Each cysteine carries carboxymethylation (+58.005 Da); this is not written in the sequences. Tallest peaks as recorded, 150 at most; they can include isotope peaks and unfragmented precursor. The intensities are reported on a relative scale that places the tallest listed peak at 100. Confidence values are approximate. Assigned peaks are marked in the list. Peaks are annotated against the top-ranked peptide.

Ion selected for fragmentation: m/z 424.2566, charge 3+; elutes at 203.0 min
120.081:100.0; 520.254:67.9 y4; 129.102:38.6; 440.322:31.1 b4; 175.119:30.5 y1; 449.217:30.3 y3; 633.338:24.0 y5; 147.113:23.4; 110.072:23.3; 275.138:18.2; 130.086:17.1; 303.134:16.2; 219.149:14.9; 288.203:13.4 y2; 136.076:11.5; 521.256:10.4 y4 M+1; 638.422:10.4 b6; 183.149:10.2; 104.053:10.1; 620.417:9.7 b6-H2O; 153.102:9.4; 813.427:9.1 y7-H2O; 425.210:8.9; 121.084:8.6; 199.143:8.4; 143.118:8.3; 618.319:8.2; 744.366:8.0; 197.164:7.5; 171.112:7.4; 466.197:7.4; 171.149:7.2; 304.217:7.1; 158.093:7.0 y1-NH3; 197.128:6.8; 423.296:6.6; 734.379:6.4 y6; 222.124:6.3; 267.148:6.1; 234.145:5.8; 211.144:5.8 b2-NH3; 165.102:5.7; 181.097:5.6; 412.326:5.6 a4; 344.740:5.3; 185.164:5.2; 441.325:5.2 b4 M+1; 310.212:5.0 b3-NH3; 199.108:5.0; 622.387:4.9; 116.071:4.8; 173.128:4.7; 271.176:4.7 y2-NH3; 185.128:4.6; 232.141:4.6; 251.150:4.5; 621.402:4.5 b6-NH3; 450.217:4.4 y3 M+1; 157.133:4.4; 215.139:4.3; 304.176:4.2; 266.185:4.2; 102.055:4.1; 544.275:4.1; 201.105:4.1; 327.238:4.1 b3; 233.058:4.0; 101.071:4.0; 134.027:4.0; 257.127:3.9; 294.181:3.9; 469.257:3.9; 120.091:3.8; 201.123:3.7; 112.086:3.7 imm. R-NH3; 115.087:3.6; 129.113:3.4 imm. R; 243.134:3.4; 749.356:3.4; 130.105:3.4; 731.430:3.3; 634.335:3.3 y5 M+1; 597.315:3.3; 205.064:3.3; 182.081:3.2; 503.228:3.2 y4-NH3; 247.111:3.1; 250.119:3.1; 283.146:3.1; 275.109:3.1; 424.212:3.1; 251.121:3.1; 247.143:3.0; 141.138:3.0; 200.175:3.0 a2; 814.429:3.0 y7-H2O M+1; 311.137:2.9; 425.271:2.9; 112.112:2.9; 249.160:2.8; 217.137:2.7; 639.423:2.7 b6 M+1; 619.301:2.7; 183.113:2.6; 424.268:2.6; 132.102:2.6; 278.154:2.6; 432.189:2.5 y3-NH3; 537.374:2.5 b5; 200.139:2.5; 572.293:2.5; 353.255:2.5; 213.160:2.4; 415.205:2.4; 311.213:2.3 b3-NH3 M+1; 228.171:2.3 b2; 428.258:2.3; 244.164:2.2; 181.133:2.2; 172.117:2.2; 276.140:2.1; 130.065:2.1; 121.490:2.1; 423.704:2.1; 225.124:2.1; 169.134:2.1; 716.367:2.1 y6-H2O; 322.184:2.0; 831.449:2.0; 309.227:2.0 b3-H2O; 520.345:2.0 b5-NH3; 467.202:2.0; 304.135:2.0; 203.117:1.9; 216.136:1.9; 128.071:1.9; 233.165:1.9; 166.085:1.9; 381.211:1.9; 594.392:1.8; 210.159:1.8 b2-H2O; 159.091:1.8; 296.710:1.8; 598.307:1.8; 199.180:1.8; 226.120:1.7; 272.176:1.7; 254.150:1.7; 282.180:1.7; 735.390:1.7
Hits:
* KVVLPTLACLR - very high
Elemental formula: C57H103N15O15S; Calculated mass: 1269.7479 Da; Precursor error: +0.1 ppm; Intensity explained: 33%; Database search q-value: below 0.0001; Protein: 1-phosphatidylinositol 4,5-bisphosphate phosphodiesterase (PLCB1, U3EKX0); Protein positions: 736-746; Taxon: Callithrix jacchus; Observed mass: 1269.748 Da

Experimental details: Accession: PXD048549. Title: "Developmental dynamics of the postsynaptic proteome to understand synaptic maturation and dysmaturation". The study's record names Callithrix jacchus and Mus musculus. Proteolytic enzyme: trypsin. Data were collected with HCD fragmentation on Q Exactive HF-X.